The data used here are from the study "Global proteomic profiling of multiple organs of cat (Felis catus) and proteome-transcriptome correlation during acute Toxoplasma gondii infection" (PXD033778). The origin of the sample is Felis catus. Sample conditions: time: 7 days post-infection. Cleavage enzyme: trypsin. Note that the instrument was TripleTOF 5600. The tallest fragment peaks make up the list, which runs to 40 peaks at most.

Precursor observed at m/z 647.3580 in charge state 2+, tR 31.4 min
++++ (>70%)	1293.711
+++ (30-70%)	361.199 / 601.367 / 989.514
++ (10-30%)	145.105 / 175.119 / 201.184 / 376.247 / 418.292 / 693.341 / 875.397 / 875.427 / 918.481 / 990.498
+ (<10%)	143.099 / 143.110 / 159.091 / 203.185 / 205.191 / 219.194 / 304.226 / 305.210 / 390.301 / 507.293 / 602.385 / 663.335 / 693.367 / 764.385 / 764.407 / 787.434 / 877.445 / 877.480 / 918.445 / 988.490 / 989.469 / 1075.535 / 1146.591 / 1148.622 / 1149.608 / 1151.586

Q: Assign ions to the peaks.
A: 1293.711 = precursor; 601.367 = y5; 175.119 = y1; 376.247 = b1; 918.481 = y8; 764.385 = b5; 877.480 = b6; 787.434 = y7; 693.367 = b4; 507.293 = b2

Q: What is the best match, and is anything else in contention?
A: [iTRAQ8plex]-AMADALLER
Confidence: 0.99